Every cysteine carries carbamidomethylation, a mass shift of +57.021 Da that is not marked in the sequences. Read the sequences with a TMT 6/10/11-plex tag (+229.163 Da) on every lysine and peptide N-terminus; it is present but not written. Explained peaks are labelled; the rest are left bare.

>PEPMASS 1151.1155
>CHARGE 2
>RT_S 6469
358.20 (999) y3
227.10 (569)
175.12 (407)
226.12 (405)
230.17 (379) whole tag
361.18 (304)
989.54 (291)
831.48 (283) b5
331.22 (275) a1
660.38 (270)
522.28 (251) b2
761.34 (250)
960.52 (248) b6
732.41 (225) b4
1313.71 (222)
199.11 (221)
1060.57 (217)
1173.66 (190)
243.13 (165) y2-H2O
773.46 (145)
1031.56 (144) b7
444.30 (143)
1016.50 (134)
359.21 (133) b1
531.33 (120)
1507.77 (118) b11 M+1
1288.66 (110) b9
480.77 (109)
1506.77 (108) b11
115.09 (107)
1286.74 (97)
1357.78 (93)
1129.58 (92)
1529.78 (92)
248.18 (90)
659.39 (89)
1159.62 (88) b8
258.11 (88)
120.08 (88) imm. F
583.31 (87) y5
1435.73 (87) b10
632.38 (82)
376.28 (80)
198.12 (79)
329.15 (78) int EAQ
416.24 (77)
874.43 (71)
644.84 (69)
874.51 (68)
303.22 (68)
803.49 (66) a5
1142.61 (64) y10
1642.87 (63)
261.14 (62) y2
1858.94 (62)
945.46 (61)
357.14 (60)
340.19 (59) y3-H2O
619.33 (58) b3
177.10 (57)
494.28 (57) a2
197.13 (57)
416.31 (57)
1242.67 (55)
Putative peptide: EYPLVEAQEFAIVPQPEI
Conf.: high
Theoretical neutral mass: 2300.2143 Da | Bonds covered: 14 of 17 | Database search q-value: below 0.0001 | Order taken from the database: I12-V13, P14-Q15, E17-I18

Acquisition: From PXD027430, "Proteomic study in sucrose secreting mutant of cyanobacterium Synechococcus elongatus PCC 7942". Sample species: Synechococcus elongatus PCC 7942 = FACHB-805. Recorded for this sample: strain: PCC 7942. Digestion protease: trypsin. The mass spectrometer was Q Exactive HF.